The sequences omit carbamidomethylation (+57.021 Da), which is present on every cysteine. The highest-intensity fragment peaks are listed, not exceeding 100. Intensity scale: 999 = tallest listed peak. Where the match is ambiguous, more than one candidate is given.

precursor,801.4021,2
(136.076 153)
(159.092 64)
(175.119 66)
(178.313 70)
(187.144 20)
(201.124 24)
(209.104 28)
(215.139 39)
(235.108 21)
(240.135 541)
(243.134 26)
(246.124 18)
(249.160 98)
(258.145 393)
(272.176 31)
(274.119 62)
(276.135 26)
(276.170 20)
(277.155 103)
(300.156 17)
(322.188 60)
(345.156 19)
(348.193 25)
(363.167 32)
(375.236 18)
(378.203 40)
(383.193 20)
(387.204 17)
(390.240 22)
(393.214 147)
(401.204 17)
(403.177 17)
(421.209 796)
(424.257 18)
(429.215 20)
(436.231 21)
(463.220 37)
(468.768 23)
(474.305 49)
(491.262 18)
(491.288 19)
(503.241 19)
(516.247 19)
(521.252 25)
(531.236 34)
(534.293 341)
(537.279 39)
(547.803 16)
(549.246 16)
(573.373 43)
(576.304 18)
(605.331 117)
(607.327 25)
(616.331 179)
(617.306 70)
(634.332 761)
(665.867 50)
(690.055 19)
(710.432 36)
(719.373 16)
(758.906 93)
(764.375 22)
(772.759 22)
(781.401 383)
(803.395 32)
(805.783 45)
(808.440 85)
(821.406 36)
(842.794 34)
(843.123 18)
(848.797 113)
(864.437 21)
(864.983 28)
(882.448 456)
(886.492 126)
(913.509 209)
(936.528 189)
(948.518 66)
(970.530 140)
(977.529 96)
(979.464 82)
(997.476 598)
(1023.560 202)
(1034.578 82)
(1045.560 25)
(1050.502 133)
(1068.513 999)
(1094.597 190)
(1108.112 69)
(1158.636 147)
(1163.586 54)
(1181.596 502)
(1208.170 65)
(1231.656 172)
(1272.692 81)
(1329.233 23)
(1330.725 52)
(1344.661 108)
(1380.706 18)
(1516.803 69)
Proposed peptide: (carb)-TLYLADTFPTNFR [highly likely]
Mods: carbamylation on the N-terminus
Bonds covered: 11 of 12
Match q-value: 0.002
Source protein: Plasma serine protease inhibitor (SERPINA5, P05154)
Protein positions: 151-163
Protein's organism: Homo sapiens
Observed mass: 1600.790 Da
Stretches of unproven order: T1-L2
Fragment ions: 1068.513 [y(9)] | 421.209 [b(3)] | 634.332 [y(5)] | 997.476 [y(8)] | 240.135 [b(2)-H2O] | 1181.596 [y(10)] | 882.448 [y(7)] | 258.145 [b(2)] | 781.401 [y(6)] | 534.293 [b(4)] | 136.076 [imm(Y)] | 393.214 [a(3)] | 1050.502 [y(9)-H2O] | 605.331 [b(5)] | 1344.661 [y(11)] | 277.155 [internal LY] | 249.160 [internal LY-CO] | 979.464 [y(8)-H2O] | 617.306 [y(5)-NH3] | 175.119 [y(1)] | 322.188 [y(2)] | 1163.586 [y(10)-H2O] | 537.279 [y(4)] | 463.220 [internal YLAD] | 821.406 [b(7)] | 803.395 [b(7)-H2O] | 363.167 [internal TNF] | 348.193 [internal YLA] | 390.240 [internal LYL] | 764.375 [y(6)-NH3] | 864.437 [y(7)-H2O] | 436.231 [y(3)] | 345.156 [internal TNF-H2O] | 401.204 [internal LADT] | 300.156 [internal LAD]

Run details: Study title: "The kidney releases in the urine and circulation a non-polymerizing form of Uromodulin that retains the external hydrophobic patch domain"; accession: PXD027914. Sampled organism(s): Homo sapiens. Sample details: method: Orbitrap Fusion Lumos, trypsin digest, EThcD. Protease: trypsin. Fragmentation type: HCD.